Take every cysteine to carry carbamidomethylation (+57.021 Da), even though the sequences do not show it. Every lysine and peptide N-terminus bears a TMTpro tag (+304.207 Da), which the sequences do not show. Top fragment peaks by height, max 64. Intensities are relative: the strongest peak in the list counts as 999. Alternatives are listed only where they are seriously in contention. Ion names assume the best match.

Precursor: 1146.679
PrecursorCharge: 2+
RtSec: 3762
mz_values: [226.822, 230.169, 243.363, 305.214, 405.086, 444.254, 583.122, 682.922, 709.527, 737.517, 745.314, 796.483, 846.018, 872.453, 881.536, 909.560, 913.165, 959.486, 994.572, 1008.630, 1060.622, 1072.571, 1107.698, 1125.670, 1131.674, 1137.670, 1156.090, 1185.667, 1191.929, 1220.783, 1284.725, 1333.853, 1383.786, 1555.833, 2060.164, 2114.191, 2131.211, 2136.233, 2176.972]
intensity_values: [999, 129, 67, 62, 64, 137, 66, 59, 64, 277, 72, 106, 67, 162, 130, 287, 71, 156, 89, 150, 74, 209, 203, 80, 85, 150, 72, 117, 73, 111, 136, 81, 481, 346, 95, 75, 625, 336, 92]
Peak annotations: 444.25 [y4], 872.45 [y9], 959.49 [y10], 1072.57 [y11], 1185.67 [y12], 1284.73 [y13], 1383.79 [y14], 1555.83 [y16], 737.52 [b1], 909.56 [b3], 1008.63 [b4], 1107.70 [b5], 1220.78 [b6], 1333.85 [b7], 796.48 [b10^2], 846.02 [b11^2], 881.54 [b12^2], 1137.67 [precursor-H2O^2], 305.21 [intact tag]
Leading candidate: KGDVVILSGNVASPATR (very high, 99%)
Modified residues: only the fixed ones
Formula: C88[13C]14H176N24[15N]4O30
Matched intensity: 51%
Protein: Molybdopterin oxidoreductase, iron-sulfur binding subunit (hmoA, Q6MML9)
Protein's organism: Bdellovibrio bacteriovorus
Precursor neutral mass: 2291.343 Da

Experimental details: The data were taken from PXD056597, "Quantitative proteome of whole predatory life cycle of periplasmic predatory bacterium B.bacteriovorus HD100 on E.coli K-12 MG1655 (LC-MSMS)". The analysed material came from Bdellovibrio bacteriovorus HD100. Enzyme used for proteolysis: trypsin. Which instrument? Orbitrap Fusion Lumos.